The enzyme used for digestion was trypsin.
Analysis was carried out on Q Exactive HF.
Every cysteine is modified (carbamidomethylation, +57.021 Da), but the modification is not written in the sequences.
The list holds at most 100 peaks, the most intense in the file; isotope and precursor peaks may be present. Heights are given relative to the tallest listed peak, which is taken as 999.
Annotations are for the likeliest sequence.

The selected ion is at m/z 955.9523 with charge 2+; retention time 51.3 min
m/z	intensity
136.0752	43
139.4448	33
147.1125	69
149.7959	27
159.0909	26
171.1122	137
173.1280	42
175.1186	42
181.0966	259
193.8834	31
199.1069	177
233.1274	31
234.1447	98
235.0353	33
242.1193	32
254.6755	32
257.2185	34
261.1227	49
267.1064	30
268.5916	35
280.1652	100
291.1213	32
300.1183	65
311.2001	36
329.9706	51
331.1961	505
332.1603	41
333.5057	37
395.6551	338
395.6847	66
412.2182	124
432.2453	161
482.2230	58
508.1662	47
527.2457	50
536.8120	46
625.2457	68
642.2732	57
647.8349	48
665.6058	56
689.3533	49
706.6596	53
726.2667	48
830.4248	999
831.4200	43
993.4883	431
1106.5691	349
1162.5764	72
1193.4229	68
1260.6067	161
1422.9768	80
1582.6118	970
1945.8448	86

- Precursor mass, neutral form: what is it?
  A neutral mass of 1909.890 Da follows from (m/z − 1.00728) × 2.

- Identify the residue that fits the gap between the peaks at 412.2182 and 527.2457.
  The difference is 115.0275, which corresponds to aspartate (D), residue mass 115.0269.

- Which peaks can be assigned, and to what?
  830.4248 y8 | 331.1961 y3 | 993.4883 y9 | 1106.5691 y10 | 181.0966 b2-H2O | 199.1069 b2 | 432.2453 y4 | 171.1122 a2 | 412.2182 b4 | 280.1652 b3-H2O | 234.1447 y2 | 147.1125 y1 | 625.2457 b6-NH3 | 300.1183 internal PDS | 642.2732 b6 | 527.2457 b5 | 261.1227 internal YP | 508.1662 internal NDDY | 136.0752 Imm-Y | 233.1274 internal YP-CO

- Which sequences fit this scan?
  {"PTVNDDYLYPDSVTPSK": "99%"}

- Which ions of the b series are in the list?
  b2, b4, b5 and b6.

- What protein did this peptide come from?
  Putative rhoptry associated membrane antigen (A0A3Q0KHA7), residues 748 to 764.

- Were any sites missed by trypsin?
  Missed cleavages: none.